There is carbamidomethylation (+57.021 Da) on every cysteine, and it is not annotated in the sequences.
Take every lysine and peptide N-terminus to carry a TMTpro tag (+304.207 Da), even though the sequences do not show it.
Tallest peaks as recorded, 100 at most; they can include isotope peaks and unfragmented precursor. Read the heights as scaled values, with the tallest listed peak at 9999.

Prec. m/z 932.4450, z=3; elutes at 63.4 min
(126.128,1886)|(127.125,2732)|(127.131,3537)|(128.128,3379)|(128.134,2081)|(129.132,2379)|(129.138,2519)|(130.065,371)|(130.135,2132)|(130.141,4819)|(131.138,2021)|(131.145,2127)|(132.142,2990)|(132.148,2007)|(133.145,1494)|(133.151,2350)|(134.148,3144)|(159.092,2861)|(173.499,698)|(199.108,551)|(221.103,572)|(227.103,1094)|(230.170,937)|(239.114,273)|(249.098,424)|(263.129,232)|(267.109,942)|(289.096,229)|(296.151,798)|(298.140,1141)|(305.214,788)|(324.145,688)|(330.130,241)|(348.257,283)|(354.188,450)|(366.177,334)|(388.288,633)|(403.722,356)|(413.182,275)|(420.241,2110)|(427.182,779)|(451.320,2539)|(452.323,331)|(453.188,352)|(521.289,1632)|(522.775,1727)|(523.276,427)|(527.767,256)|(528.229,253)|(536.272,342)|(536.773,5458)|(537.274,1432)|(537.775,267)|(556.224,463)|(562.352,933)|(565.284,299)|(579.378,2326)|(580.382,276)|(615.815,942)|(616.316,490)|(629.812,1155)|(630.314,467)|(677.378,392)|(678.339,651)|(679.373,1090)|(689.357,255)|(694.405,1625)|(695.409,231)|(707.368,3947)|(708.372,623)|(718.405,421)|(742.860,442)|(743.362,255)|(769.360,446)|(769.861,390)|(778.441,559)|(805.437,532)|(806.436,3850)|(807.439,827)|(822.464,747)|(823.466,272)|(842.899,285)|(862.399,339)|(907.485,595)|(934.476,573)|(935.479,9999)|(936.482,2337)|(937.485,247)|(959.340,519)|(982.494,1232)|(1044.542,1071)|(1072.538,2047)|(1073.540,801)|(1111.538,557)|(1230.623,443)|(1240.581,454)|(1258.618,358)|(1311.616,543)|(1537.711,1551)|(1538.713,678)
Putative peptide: DTWVEHWPEAEECQDQK (0.99)
Modifications: only the fixed ones
Matched intensity: 92%
Species: Rattus norvegicus
Measured neutral mass: 2794.313 Da
Order not shown by the fragments: none
Explained peaks:
126.128  reporter ion
127.125  reporter ion
127.131  reporter ion
128.128  reporter ion
128.134  reporter ion
129.132  reporter ion
129.138  reporter ion
130.135  reporter ion
130.141  reporter ion
131.138  reporter ion
131.145  reporter ion
132.142  reporter ion
132.148  reporter ion
133.145  reporter ion
133.151  reporter ion
134.148  reporter ion
159.092  W immonium
199.108  PE-CO internal
227.103  PE internal
239.114  EH-CO internal
249.098  EH-H2O internal
267.109  EH internal
289.096  CQ internal
296.151  HW-CO internal
298.140  PEA internal
305.214  tag ion
324.145  HW internal
330.130  EAE internal
366.177  VEH internal
413.182  WPE internal
420.241  b1
427.182  PEAE internal
451.320  y1
452.323  y1 isotope
453.188  EHW internal
521.289  b2
527.767  b6-H2O++
536.773  b6++
537.274  b6++ isotope
537.775  b6++ 2nd isotope
556.224  PEAEE internal
562.352  y2-NH3
579.378  y2
580.382  y2 isotope
629.812  b7++
630.314  b7++ isotope
677.378  y3-NH3
678.339  b8++
679.373  a3
689.357  b3-H2O
694.405  y3
695.409  y3 isotope
707.368  b3
708.372  b3 isotope
742.860  b9++
743.362  b9++ isotope
769.360  y10++
769.861  y10++ isotope
778.441  a4
805.437  y4-NH3
806.436  b4
807.439  b4 isotope
822.464  y4
823.466  y4 isotope
842.899  b11++
862.399  y11++
907.485  a5
935.479  b5
936.482  b5 isotope
937.485  b5 2nd isotope
982.494  y5
1044.542  a6
1072.538  b6
1073.540  b6 isotope
1111.538  y6
1230.623  a7
1240.581  y7
1258.618  b7
1311.616  y8
1537.711  y10
1538.713  y10 isotope

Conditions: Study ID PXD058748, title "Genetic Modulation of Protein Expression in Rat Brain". The sample was obtained from Rattus norvegicus. The sample: material: whole brain. The sample was digested using trypsin. The instrument was Orbitrap Fusion, and the fragmentation method was HCD.